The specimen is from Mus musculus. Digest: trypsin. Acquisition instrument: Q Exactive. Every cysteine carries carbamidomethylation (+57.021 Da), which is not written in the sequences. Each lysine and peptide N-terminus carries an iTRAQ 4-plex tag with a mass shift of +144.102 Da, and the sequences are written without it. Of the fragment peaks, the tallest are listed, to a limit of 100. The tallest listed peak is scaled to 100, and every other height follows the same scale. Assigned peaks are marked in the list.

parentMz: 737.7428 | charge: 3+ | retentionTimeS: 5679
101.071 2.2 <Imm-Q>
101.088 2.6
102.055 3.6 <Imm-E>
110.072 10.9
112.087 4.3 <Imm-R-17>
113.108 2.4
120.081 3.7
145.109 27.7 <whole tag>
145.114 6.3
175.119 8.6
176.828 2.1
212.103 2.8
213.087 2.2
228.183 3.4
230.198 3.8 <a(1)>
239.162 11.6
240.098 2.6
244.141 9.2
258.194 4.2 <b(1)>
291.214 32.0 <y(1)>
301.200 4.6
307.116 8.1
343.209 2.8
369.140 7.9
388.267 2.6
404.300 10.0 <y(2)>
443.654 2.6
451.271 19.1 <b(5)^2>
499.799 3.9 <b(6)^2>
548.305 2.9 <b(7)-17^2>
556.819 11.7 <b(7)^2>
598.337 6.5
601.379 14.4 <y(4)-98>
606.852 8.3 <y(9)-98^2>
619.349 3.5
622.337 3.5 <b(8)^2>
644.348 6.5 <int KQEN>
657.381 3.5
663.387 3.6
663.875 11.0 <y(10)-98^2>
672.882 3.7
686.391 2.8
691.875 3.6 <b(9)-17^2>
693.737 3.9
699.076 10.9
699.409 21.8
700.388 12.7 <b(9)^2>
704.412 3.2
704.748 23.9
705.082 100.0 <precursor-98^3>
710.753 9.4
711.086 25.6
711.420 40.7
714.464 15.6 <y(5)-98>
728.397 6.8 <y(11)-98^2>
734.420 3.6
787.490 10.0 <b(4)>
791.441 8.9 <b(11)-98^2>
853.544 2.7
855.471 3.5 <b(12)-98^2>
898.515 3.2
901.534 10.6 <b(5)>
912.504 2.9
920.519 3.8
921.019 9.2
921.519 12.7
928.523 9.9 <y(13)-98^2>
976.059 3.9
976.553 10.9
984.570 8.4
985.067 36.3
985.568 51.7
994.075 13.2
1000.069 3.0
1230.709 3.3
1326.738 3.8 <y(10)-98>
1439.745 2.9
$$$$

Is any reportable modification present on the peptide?
Yes, it bears phosphorylation on S11.

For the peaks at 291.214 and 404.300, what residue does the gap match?
A gap of 113.086 fits leucine or isoleucine (L/I), residue mass 113.084.

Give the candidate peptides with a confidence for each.
LKQENPNMRLS(ph)QLK [almost certain]

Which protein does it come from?
Coiled-coil domain-containing protein 124 (Ccdc124, Q9D8X2), residues 178 to 191.

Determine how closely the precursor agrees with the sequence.
A theoretical m/z of 737.7397 puts the error at +4.2 ppm.

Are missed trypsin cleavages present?
No cut occurred after K2 and R9, so the count is 2.

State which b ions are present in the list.
b1, b4, b5, b6, b7, b8 and b9.